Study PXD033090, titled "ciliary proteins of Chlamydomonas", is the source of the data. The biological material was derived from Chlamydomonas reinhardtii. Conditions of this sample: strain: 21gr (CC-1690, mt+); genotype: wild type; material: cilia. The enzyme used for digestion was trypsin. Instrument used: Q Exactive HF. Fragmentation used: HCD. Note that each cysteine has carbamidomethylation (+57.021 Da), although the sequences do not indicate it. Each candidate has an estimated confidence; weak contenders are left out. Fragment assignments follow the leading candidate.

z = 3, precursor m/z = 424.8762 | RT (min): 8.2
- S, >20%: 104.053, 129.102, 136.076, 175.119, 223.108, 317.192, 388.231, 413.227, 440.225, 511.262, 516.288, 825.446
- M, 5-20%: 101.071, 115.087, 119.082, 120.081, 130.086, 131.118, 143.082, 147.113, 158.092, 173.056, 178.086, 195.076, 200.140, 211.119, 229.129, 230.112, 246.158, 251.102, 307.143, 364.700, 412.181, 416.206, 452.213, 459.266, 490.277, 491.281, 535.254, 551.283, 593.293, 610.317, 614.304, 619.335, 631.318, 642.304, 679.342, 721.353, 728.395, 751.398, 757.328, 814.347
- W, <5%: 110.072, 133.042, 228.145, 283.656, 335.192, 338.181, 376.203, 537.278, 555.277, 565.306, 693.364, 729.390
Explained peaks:
175.119: y1
246.158: y2
317.192: y3
388.231: y4
459.266: y5
516.288: y6
631.318: y7
228.145: b2
440.225: b4
511.262: b5
642.304: b6
757.328: b7
814.347: b8
158.092: y1-17
229.129: y2-17
211.119: b2-17
614.304: a6
104.053: immonium M
Rank 1: ARPDAMDGAAAAR (high)
PTMs: none
Molecular formula: C50H85N19O18S
Explained intensity: 34%
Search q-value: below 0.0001
From protein: SAM domain-containing protein (CHLRE_16g687966v5, A0A2K3CW66)
Location: 362-374
Species: Chlamydomonas reinhardtii
Order not shown by the fragments: A1-R2, P3-D4